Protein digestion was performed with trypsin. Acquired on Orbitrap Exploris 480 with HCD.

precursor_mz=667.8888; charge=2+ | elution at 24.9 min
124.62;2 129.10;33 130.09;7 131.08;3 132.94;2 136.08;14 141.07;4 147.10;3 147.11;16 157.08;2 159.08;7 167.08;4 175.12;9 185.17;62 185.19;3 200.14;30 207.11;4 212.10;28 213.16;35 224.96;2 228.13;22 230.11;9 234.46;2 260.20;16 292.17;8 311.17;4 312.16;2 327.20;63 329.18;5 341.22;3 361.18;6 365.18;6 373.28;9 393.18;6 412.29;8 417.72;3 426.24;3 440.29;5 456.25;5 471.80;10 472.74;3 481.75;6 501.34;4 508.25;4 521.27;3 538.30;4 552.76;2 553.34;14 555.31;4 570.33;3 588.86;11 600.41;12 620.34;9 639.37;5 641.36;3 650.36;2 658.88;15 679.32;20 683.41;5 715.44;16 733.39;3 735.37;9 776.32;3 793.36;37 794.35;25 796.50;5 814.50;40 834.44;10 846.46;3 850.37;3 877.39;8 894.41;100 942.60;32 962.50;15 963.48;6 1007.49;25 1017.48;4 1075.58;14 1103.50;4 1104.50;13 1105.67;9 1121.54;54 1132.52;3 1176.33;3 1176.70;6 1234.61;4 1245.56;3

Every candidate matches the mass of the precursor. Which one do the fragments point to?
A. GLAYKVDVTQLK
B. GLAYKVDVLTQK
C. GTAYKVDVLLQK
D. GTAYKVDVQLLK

GTAYKVDVQLLK (D). Matched b and y ions stand at 6 for A, 3 for B, 20 for C and 26 for D.

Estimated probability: 99%
Peaks accounted for:
- y1-18, 129.10
- y1-17, 130.09
- a2, 131.08
- immonium Y, 136.08
- b2-18, 141.07
- y1, 147.11
- b2, 159.08
- b3-18, 212.10
- b3, 230.11
- y2, 260.20
- int VQL, 341.22
- a4, 365.18
- y3, 373.28
- b4, 393.18
- b8^2, 417.72
- int DVQL, 456.25
- y8^2, 471.80
- b9-18^2, 472.74
- b9^2, 481.75
- y4, 501.34
- b5, 521.27
- b10^2, 538.30
- y9^2, 553.34
- y10^2, 588.86
- y5, 600.41
- b6, 620.34
- y11^2, 639.37
- prec-18^2, 658.88
- y6, 715.44
- b7, 735.37
- y7-18, 796.50
- y7, 814.50
- b8, 834.44
- y8, 942.60
- b9, 962.50
- b10, 1075.58
- y9, 1105.67
- y10, 1176.70